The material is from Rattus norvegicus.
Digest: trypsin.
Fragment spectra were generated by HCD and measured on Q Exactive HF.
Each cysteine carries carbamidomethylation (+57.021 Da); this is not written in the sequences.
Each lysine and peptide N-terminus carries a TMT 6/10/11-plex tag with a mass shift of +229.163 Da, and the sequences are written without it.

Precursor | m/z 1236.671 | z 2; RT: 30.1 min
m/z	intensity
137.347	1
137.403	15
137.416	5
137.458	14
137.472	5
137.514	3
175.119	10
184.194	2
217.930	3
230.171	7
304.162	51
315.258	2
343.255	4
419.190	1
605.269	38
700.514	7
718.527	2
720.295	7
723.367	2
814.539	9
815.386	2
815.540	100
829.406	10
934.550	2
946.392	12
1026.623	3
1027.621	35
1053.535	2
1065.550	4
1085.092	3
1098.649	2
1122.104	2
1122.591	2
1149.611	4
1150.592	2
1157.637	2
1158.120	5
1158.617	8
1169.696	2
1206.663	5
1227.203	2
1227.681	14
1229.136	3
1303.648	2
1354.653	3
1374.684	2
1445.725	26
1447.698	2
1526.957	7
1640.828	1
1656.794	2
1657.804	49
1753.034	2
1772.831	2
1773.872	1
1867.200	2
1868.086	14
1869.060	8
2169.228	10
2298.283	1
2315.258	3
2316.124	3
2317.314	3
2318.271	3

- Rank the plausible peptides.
  IKDPDAAKPEDWDER (99%)

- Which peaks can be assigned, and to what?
  175.119 (y1), 304.162 (y2), 419.190 (y3), 605.269 (y4), 720.295 (y5), 946.392 (y7), 1303.648 (y8), 1374.684 (y9), 1445.725 (y10), 723.367 (y10 2+), 1657.804 (y12), 829.406 (y12 2+), 1772.831 (y13), 1065.550 (y14 2+), 343.255 (b1), 700.514 (b2), 815.540 (b3), 1027.621 (b5), 1098.649 (b6), 1169.696 (b7), 1526.957 (b8), 1753.034 (b10), 1868.086 (b11), 934.550 (b11 2+), 1085.092 (b13 2+), 1149.611 (b14 2+), 315.258 (a1), 230.171 (intact tag)

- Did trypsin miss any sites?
  1 found, after K2.

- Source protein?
  Calreticulin (Calr, P18418), residues 208 to 222.